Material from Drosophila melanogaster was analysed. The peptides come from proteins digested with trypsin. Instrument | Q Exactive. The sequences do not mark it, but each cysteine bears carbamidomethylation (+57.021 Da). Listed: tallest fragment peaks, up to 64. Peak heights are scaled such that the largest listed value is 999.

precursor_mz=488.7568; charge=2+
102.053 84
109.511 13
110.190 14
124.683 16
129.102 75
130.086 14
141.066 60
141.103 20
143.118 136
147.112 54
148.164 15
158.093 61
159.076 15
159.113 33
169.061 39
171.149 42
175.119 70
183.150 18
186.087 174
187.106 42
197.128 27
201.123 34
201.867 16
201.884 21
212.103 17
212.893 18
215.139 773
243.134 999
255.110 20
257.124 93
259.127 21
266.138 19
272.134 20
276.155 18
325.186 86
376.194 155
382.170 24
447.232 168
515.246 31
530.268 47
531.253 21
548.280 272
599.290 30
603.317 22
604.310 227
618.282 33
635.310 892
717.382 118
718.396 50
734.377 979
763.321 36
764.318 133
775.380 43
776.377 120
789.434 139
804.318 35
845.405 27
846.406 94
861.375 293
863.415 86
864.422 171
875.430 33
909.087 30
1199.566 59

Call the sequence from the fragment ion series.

Precursor m/z 488.7568, charge 2+, neutral mass 975.499 Da.

y-ion series, C-terminus onward, starting at 19.018 (water plus a proton):
y1 175.119: +156.101 = R
y3 376.194: +201.075 = a gap consistent with N + S
y4 447.232: +71.038 = A
y5 548.280: +101.048 = T
y6 635.310: +87.030 = S
y7 734.377: +99.067 = V
y8 863.415: +129.038 = E
From: last y ion; to: whole peptide (MH+); difference: 113.09 = L/I

These steps get as far as LEVSTA[gap 201.075]R, leaving the gaps open. Read L as L or I.

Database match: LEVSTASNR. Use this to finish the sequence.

Gap 201.075 -> SN (201.075)
Calculated mass 975.499 Da; observed 975.499 Da.

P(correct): 99%
Identified fragments: [(243.134, "b2"), (734.377, "y7"), (635.310, "y6"), (215.139, "a2"), (548.280, "y5"), (447.232, "y4"), (376.194, "y3"), (863.415, "y8"), (102.053, "imm. E"), (175.119, "y1"), (158.093, "y1-NH3"), (141.066, "int(AS-H2O)"), (530.268, "y5-H2O"), (187.106, "int(VS)"), (618.282, "y6-NH3"), (159.113, "int(VS-CO)"), (845.405, "y8-H2O"), (531.253, "y5-NH3"), (272.134, "y2-NH3"), (159.076, "int(AS)")]